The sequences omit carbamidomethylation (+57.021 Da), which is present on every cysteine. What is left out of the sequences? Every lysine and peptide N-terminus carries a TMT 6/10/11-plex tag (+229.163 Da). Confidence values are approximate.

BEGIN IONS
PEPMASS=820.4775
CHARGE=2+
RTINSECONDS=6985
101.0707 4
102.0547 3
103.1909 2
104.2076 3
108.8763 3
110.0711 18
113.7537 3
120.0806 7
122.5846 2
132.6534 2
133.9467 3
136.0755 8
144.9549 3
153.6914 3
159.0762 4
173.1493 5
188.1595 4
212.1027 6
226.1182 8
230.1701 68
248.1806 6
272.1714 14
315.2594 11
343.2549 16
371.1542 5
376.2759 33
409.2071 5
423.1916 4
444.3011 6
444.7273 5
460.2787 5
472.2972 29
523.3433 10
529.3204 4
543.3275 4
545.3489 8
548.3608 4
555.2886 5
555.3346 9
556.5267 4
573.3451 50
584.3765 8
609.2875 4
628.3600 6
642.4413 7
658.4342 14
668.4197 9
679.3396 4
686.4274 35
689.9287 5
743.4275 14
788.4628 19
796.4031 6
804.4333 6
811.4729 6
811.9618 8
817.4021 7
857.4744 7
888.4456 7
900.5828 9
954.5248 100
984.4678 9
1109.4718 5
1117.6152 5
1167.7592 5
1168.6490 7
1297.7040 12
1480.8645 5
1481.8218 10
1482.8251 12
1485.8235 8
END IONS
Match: IETIPNGYFK (99%)
Molecular formula: C72[13C]8H124N14[15N]2O20 | Monoisotopic mass: 1638.9387 Da | Precursor error: +1.1 ppm | Bonds covered: 8 of 9 | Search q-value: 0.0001 | Taxon: Felis catus | Observed mass: 1638.940 Da | Order not fixed by the main ion series: G7-Y8
Explained peaks: 954.5248 y6, 230.1701 whole tag, 573.3451 b3, 686.4274 b4, 376.2759 y1, 472.2972 b2, 343.2549 b1, 743.4275 y4, 658.4342 a4, 1297.7040 y9, 315.2594 a1, 523.3433 y2, 668.4197 b4-H2O, 555.3346 b3-H2O, 545.3489 a3, 136.0755 immonium Y, 811.9618 parent-NH3²⁺, 1168.6490 y8, 857.4744 y5, 120.0806 immonium F, 212.1027 PN internal, 811.4729 parent-H2O²⁺, 444.3011 a2, 1117.6152 b8, 102.0547 immonium E

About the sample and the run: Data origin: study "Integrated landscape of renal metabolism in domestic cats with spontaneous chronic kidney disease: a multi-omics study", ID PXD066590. Species: Felis catus. Conditions of this sample: material: kidney medulla. Protein digestion was performed with trypsin. The mass spectrometer used for acquisition was Orbitrap Fusion Lumos.